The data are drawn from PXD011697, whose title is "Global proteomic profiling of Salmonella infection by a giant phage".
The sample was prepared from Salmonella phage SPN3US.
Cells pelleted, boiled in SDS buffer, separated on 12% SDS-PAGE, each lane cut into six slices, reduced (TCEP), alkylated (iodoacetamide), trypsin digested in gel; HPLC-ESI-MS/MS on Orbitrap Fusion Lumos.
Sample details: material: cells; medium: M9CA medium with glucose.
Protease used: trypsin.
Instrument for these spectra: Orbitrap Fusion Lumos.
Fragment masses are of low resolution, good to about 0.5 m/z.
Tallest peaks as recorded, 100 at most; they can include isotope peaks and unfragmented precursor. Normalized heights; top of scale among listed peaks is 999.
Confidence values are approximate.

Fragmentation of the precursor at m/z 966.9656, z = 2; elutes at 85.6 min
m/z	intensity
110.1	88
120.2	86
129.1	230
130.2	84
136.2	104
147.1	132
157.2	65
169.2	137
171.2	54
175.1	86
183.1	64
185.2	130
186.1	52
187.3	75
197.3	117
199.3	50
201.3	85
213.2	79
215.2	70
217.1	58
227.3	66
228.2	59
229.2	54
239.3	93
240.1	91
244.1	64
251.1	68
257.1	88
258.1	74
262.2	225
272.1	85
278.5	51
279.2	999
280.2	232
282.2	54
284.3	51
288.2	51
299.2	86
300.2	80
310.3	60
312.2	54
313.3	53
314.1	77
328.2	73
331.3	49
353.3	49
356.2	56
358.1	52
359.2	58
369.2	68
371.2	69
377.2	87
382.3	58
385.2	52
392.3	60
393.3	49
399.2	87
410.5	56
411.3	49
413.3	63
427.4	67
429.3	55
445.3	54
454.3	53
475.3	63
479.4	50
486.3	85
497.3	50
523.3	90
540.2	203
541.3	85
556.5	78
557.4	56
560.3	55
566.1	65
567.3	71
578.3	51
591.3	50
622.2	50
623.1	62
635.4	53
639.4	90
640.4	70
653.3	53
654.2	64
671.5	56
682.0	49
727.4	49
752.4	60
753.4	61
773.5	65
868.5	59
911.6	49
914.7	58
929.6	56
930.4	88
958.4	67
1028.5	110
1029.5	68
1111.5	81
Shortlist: {"KQGIETDFFDLVYDDK": "99%"}
Mass error: +0.7 ppm
Explained intensity: 23%
Cleavages seen: 9 of 15
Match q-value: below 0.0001
Observed mass: 1931.917 Da
Order not shown by the fragments: K1-Q2, T6-D10, L11-V12
Labelled peaks: 120.2 immonium F, 129.1 y1-H2O, 136.2 immonium Y, 147.1 y1, 244.1 y2-H2O, 257.1 b2, 262.2 y2, 314.1 b3, 359.2 y3-H2O, 377.2 y3, 399.2 a4, 427.4 b4, 523.3 y4-NH3, 540.2 y4, 541.3 y4 isotope, 556.5 b5, 639.4 b6-H2O or y5, 752.4 y6